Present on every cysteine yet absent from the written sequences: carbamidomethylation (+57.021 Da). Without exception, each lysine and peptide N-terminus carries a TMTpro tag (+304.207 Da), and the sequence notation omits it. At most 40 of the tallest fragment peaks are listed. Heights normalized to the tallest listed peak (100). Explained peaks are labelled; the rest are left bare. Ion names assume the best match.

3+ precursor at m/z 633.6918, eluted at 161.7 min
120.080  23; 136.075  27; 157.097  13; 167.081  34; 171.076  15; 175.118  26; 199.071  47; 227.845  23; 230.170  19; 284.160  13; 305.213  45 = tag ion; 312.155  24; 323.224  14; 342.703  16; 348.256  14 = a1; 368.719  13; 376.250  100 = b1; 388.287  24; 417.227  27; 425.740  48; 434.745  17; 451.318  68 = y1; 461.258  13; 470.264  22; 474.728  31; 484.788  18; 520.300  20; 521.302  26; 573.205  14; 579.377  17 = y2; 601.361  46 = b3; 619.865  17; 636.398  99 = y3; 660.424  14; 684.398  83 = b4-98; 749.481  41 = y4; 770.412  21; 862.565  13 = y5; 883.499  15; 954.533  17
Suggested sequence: APQT(ph)PSALLGQK
Certainty: confident, 98%
Theoretical neutral mass: 1898.0524 Da
Error: +0.6 ppm
Neutral mass: 1898.054 Da

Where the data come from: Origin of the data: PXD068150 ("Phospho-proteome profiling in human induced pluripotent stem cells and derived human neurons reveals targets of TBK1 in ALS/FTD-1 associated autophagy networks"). The origin of the sample is Homo sapiens. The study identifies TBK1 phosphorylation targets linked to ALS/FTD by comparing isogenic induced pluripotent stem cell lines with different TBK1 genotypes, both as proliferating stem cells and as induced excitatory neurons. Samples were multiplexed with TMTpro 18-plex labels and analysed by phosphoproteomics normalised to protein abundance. Experimental condition: method: TMTpro 18-plex, Orbitrap HCD MS2. The protease here was trypsin. Dissociation method: HCD.